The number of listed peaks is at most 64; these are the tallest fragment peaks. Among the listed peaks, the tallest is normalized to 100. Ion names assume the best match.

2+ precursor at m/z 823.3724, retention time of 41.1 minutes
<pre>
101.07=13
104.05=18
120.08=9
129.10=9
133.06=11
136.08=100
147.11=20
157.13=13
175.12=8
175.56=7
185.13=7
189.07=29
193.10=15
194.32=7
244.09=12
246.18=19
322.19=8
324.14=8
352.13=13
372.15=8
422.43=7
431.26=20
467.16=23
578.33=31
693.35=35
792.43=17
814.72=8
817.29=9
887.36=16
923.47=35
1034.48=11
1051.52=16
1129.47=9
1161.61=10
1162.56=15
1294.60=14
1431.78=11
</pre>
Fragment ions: y1 +K (147.11) | y2 +V (246.18) | y4 +GQ (431.26) | y5 +F (578.33) | y6 +D (693.35) | y7 +V (792.43) | y8 +M (923.47) | y9 +Q (1051.52) | y11 +DQ (1294.60) | b2 +MG (189.07) | b3 +Y (352.13) | b4 +D (467.16) | y1-18 (129.10) | y10-17 (1162.56) | a3 (324.14) | DQ internal (244.09) | DQQ internal (372.15) | immonium Q (101.07) | immonium M (104.05) | immonium F (120.08) | immonium Y (136.08)
Interpretation: MGYDQQMVDFGQVK
Confidence: 0.99
Molecular formula: C71H108N18O23S2
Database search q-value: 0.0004
Observed mass: 1644.730 Da
Order taken from the database: M1-G2, G11-Q12

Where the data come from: The proteins underwent trypsin digestion. The measurements used Q Exactive HF as the mass spectrometer and HCD for fragmentation.